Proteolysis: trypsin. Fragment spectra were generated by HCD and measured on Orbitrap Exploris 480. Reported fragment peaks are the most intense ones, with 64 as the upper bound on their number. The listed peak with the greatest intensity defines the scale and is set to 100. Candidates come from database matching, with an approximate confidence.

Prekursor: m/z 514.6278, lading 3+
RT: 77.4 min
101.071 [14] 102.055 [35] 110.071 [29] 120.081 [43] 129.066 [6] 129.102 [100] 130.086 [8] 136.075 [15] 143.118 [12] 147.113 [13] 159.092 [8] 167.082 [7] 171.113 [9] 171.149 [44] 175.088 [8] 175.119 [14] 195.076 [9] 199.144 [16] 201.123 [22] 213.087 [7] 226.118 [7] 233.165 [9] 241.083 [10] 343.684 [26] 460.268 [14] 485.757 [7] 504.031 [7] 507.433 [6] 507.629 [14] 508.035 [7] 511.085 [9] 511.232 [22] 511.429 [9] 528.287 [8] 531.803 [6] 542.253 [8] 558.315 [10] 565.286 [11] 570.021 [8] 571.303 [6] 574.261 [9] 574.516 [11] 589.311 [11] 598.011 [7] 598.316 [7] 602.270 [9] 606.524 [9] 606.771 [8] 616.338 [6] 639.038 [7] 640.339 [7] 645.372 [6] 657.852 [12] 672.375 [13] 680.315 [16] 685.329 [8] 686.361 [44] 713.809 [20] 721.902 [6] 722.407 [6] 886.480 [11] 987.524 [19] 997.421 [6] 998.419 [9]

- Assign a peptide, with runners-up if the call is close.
  VVDLKTSLPEWVR [0.99]

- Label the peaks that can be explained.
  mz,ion
102.055,imm(E)
159.092,imm(W)
171.149,a2
175.119,y1
199.144,b2
343.684,y5^2
460.268,y3
485.757,y8-17^2
558.315,y9^2
571.303,y4-18
589.311,y4
672.375,y11^2
686.361,y5
721.902,y12^2
722.407,y12^2+i
886.480,y7
987.524,y8

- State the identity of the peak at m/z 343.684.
  mz=343.684; ion=y5^2; description=the last 5 residues (PEWVR), charge 2+

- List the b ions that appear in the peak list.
  b2.

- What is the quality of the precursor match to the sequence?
  Compared with the calculated m/z (514.6277), the error amounts to +0.2 ppm.

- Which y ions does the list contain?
  y1, y3, y4, y5, y7, y8, y9, y11 and y12.